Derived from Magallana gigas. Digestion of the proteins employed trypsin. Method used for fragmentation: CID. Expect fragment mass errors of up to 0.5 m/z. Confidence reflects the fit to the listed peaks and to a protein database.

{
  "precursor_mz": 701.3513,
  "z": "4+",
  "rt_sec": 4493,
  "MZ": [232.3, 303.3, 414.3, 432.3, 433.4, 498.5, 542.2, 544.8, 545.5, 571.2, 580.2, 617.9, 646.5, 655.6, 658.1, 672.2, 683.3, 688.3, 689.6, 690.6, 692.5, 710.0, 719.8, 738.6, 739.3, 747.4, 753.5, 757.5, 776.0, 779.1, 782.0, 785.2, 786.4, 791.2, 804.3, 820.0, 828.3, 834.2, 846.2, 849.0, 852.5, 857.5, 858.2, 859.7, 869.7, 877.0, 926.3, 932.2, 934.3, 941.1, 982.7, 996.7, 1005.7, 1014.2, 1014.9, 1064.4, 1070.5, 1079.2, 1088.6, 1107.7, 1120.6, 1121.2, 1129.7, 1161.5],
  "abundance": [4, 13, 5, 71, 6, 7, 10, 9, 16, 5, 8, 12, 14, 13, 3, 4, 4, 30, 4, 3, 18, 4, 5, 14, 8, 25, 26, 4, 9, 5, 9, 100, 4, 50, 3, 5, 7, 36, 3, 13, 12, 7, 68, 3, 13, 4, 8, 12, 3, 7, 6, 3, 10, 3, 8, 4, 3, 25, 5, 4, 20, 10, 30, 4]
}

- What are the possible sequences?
  VLDNESYLLNMPHGLPSFETIEAGR (0.99)

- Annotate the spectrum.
  * 232.3 = y2
* 303.3 = y3
* 432.3 = y4
* 433.4 = y4 isotope
* 545.5 = y5
* 571.2 = b5
* 646.5 = y6
* 757.5 = y7-H2O
* 849.0 = b15++
* 869.7 = y16-H2O++
* 932.2 = b17-H2O++
* 941.1 = b17++
* 1005.7 = b18-H2O++
* 1014.9 = b18++
* 1079.2 = b19++
* 1088.6 = y10-H2O
* 1120.6 = b20-H2O++
* 1129.7 = b20++

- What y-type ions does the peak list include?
  y2, y3, y4, y5 and y6.